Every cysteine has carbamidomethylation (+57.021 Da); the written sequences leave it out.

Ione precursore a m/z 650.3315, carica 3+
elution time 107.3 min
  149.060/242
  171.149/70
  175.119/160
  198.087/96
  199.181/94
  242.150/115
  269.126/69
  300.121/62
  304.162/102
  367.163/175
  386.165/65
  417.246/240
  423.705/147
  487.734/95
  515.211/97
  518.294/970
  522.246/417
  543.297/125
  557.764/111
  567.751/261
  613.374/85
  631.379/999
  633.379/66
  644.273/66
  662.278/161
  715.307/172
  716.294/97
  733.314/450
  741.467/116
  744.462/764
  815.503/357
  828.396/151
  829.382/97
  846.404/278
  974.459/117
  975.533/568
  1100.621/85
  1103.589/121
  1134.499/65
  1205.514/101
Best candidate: SPDSQFALQCALLTLER 0.98
Mods: only the fixed ones | Molecular formula: C84H137N23O28S | Calculated mass: 1947.9724 Da | Mass error: +0.1 ppm | Matched intensity: 74% | Cleavages seen: 13 of 16 | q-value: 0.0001 | Residues the ladder does not order: S1-D3, S4-Q5
Peak identities:
175.119	y1
242.150	internal LQ
300.121	b3
304.162	y2
417.246	y3
515.211	b5
518.294	y4
543.297	y9-H2O++
613.374	y5-H2O
631.379	y5
644.273	b6-H2O
662.278	b6
715.307	b7-H2O
716.294	b7-NH3
733.314	b7
744.462	y6
815.503	y7
828.396	b8-H2O
829.382	b8-NH3
846.404	b8
974.459	b9
975.533	y8
1103.589	y9
1134.499	b10

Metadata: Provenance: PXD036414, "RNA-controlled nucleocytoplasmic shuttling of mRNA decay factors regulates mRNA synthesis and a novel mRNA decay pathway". The material is from Saccharomyces cerevisiae. The digesting enzyme was trypsin. How were the spectra acquired? On Q Exactive, using HCD.